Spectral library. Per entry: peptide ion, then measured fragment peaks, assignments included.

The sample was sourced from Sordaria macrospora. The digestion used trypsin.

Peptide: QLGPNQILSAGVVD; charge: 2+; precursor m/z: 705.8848
101.071	4	a1
120.081	8	?
126.449	3	?
129.103	23	int(GV-CO)
157.097	7	int(GV)
159.076	7	int(SA)
171.149	6	int(VV-CO)
183.113	6	?
187.108	9	?
199.144	8	int(VV)
212.103	3	int(PN)
214.155	6	a2
216.098	19	int(SAG)
228.134	10	int(AGV)
233.113	100	y2
242.150	7	b2
254.149	4	?
256.166	7	int(GVV)
287.172	13	?
297.155	4	?
301.837	7	?
315.166	22	int(SAGV)
327.204	3	int(AGVV)
340.161	11	int(PNQ)
376.209	6	?
397.182	8	int(GPNQ)
414.235	7	?
428.251	4	?
432.749	8	?
453.247	6	int(PNQI)
467.258	12	?
476.273	4	?
493.241	13	b5-NH3
502.780	8	?
510.267	17	b5
540.292	3	?
604.268	7	?
606.322	10	?
620.313	8	b6-H2O
621.298	38	b6-NH3
623.350	15	?
638.326	21	b6
689.356	4	?
717.350	5	?
733.395	11	b7-H2O
734.384	49	b7-NH3
751.410	33	b7
838.435	11	?
846.484	6	b8-H2O
847.474	21	b8-NH3
864.496	24	b8
915.489	4	?
916.476	8	?
933.515	20	b9-H2O
934.492	4	b9-NH3
951.518	10	b9
1022.549	8	?
1044.546	7	?
1045.532	3	?
1061.574	37	b11-H2O
1062.551	23	b11-NH3
1079.583	73	b11
1160.631	12	b12-H2O
1178.655	15	b12
ID confidence: very strong, 99%

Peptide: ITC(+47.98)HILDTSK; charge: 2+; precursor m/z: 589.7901
84.044	6	?
84.081	42	K-NH3 immonium
86.097	100	L/I immonium
89.071	11	?
110.071	18	H immonium
129.102	88	y1-H2O
130.086	18	y1-NH3
136.076	9	?
145.097	6	?
147.113	37	y1
155.081	10	?
159.091	8	?
159.113	8	?
173.092	10	?
173.129	8	?
175.119	6	?
183.077	8	?
185.164	12	?
187.144	21	a2
201.124	10	?
216.134	9	y2-H2O
234.145	38	y2
268.165	45	?
286.176	10	?
289.060	8	int(C(+47.98)H)
335.192	48	y3
399.198	8	?
402.146	10	int(C(+47.98)HI)
407.227	17	y7^2+
421.219	5	?
429.270	12	?
432.207	12	y4-H2O
450.218	84	y4
475.197	15	a4
476.231	16	?
482.722	6	y8^2+
503.191	42	b4
506.254	17	?
515.226	7	int(C(+47.98)HIL)
533.246	7	y9^2+
545.290	6	y5-H2O
557.794	6	?
563.303	57	y5
616.276	43	b5
619.338	5	?
630.258	6	?
676.388	23	y6
701.359	7	?
706.368	10	?
729.361	8	b6
731.307	9	?
793.404	34	?
800.408	6	?
813.447	12	y7
844.386	9	b7
854.396	8	?
864.404	11	?
892.465	8	?
893.477	22	?
951.458	26	?
964.429	5	?
1050.480	8	?
1160.577	11	?
1580.820	6	?
ID confidence: strong, 90%

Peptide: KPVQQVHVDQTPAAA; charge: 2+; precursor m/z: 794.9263
110.071	4	H immonium
129.102	17	?
136.076	7	?
141.102	19	?
161.092	4	y2
169.097	52	?
198.957	6	?
199.108	4	?
226.155	4	b2
232.129	5	y3
240.134	42	int(PAA)
307.213	4	b3-H2O
311.171	5	y4-H2O
329.181	100	y4
430.229	13	y5
516.278	4	?
516.783	13	?
525.301	4	?
566.809	3	?
572.302	4	?
580.312	10	b10^2+
580.815	24	?
617.344	5	?
621.830	8	b11-H2O^2+
622.333	36	?
622.820	4	?
630.837	7	b11^2+
631.337	33	?
657.847	12	?
663.387	3	b6-NH3
670.857	4	?
679.863	11	?
680.408	13	b6
701.390	5	?
706.379	5	?
715.384	35	?
718.324	9	?
736.907	5	?
741.896	4	?
750.904	17	?
786.417	13	parent-NH3^2+
789.441	5	?
817.469	5	b7
818.466	11	?
901.408	3	?
910.451	4	?
916.538	15	b8
1031.540	12	?
1032.556	23	?
1115.563	5	?
1133.574	3	?
1159.618	5	b10
1160.620	20	?
1216.652	8	?
1217.647	11	?
1225.643	12	?
1233.663	12	?
1242.649	5	b11-H2O
1243.666	35	?
1244.651	7	?
1260.672	17	b11
1261.670	68	?
1366.229	3	?
1461.691	4	?
ID confidence: very strong, 99%

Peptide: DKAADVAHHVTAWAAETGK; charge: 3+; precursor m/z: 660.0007
147.113	14	y1
159.091	9	W immonium
175.119	8	?
185.164	16	?
186.124	7	y2-H2O
187.143	8	?
199.180	38	?
200.139	18	int(KA)
204.134	21	y2
209.091	29	?
209.140	7	?
213.160	18	?
226.119	57	b2-H2O
227.175	26	?
228.133	19	?
244.130	26	b2
249.123	8	?
277.118	12	?
297.155	18	b3-H2O
305.181	41	y3
315.166	19	b3
341.217	7	?
357.176	8	int(AADV)
367.210	10	?
386.203	8	b4
434.223	12	y4
501.233	8	b5
505.261	23	y5
565.274	17	?
576.300	21	y6
593.246	24	?
616.310	11	?
621.990	12	?
654.334	15	y12^2+
654.823	8	?
690.346	9	?
702.343	75	?
730.362	7	y14-H2O^2+
739.885	16	?
762.381	17	y7
763.374	13	?
773.383	11	?
797.392	15	?
808.398	33	b8
816.382	30	y8-NH3
820.374	10	?
827.333	9	?
834.417	14	?
859.422	12	y17-NH3^2+
867.928	26	y17^2+
868.433	100	?
917.456	16	a9
928.430	10	b9-NH3
934.461	89	y9
945.428	22	?
945.453	30	b9
980.399	26	?
1033.523	56	y10
1092.482	10	?
1093.486	81	?
1170.583	59	y11
1206.566	13	?
1473.715	8	b14
1663.813	46	y16
ID confidence: very strong, 99%